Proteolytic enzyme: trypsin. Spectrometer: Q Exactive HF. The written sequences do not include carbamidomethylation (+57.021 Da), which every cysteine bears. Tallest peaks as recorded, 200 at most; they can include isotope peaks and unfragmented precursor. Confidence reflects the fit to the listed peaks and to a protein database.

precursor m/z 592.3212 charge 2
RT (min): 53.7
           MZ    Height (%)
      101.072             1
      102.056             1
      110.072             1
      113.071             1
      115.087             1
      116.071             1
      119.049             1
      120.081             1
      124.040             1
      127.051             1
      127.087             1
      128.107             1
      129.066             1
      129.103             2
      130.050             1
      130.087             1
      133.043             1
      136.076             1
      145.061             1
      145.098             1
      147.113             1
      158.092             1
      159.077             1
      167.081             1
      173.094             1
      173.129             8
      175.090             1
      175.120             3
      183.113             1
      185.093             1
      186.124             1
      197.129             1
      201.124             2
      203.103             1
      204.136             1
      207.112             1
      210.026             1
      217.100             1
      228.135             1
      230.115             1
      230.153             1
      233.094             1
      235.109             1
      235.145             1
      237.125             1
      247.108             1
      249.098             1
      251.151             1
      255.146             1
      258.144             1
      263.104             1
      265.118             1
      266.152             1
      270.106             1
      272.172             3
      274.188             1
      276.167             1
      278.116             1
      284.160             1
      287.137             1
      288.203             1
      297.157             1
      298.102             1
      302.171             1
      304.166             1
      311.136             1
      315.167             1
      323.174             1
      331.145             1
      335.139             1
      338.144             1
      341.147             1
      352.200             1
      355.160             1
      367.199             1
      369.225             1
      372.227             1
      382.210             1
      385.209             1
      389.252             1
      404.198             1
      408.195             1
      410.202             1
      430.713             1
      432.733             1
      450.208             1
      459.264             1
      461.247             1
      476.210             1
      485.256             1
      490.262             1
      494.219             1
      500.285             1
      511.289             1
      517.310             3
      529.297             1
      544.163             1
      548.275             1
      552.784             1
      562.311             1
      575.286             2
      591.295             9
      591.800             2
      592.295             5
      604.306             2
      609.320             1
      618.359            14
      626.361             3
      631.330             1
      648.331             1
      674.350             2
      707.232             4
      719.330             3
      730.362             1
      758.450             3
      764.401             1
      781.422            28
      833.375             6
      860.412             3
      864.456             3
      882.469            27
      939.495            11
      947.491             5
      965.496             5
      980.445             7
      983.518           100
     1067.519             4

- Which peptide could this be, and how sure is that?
  - TVTTYTQTLR, secure

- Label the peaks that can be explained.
  101.072: imm(Q)
136.076: imm(Y)
158.092: y1-NH3
173.129: a2
175.120: y1
183.113: b2-H2O
185.093: int. TT-H2O
201.124: b2
203.103: int. TT
230.115: int. TQ
237.125: int. TY-CO
247.108: int. TY-H2O
265.118: int. TY
284.160: b3-H2O
288.203: y2
302.171: b3
372.227: y3-NH3
382.210: y6-H2O²⁺
385.209: b4-H2O
389.252: y3
432.733: y7-H2O²⁺
500.285: y4-NH3
517.310: y4
548.275: b5-H2O
618.359: y5
764.401: y6-NH3
781.422: y6
864.456: y7-H2O
882.469: y7
983.518: y8
Likely co-fragmented peptide: AMFNDNSEVR, charge 2, m/z 591.77; its peaks: y2 274.188, y4 490.262, y5 604.306, y6 719.330, y7 833.375, y8 980.445